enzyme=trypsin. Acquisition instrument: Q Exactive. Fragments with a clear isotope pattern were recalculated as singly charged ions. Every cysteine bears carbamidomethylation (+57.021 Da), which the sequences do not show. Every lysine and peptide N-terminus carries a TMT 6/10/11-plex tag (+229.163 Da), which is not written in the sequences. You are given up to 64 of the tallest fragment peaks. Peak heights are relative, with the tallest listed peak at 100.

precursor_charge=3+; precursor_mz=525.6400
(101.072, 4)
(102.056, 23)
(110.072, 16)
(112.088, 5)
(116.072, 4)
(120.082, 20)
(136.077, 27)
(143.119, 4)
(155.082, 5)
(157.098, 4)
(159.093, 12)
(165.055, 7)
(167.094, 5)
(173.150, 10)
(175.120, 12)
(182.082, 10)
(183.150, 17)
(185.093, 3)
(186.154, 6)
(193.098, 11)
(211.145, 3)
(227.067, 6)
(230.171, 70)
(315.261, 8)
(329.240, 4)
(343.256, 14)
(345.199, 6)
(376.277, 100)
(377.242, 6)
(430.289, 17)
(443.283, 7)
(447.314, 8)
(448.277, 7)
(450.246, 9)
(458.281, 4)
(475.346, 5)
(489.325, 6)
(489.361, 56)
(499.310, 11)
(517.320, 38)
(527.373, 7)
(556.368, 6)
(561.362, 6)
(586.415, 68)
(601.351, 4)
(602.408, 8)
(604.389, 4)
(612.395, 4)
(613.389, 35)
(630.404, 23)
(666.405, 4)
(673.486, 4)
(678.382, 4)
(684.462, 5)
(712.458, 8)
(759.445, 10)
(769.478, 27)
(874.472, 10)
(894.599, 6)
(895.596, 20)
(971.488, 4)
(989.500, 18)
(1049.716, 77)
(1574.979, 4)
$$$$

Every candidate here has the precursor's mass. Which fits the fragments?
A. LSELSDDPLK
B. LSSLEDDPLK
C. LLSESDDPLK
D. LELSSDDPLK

The peptide is LSSLEDDPLK (B). Per candidate, the matched b and y ions number 8 for A, 10 for B, 7 for C and 7 for D.

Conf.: secure, 99%
Ion assignments:
y(1): 376.277
y(2): 489.361
y(3): 586.415
b(1): 343.256
b(2): 430.289
b(3): 517.320
b(4): 630.404
b(5): 759.445
b(6): 874.472
b(7): 989.500
b(3)-H2O: 499.310
b(4)-H2O: 612.395
b(7)-H2O: 971.488
a(1): 315.261
a(3): 489.325
a(4): 602.408
PL-CO internal: 183.150
PL internal: 211.145
immonium E: 102.056
intact tag: 230.171